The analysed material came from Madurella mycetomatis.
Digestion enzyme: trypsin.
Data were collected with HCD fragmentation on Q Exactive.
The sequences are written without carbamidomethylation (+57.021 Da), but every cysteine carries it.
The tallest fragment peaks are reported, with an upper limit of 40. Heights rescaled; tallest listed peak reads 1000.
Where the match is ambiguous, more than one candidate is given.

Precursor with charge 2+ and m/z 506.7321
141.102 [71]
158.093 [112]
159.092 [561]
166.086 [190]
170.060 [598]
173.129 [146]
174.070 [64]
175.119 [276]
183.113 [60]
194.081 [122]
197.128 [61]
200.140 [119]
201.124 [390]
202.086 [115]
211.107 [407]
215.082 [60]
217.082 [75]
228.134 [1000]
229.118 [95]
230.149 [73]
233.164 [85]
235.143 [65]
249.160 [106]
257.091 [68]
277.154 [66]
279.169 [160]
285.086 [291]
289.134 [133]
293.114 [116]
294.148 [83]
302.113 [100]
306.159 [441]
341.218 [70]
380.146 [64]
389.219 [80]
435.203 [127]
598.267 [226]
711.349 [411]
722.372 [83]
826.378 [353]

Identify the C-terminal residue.
Arginine, written R.

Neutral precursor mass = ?
In daltons, 1011.450, from (m/z − 1.00728) × 2.

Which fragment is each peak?
175.119 [y1]; 306.159 [y2]; 435.203 [y3]; 598.267 [y4]; 711.349 [y5]; 826.378 [y6]; 302.113 [b2]; 158.093 [y1-NH3]; 289.134 [y2-NH3]; 159.092 [Imm-W]

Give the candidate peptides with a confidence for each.
  WDLYEMR (99%)

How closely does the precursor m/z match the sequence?
m/z (calc) = 506.7315; error = +1.2 ppm.

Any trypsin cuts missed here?
No, none.

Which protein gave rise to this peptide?
Small ribosomal subunit protein uS10 domain-containing protein (MMYC01_206070, A0A175W2C9), residues 76 to 82.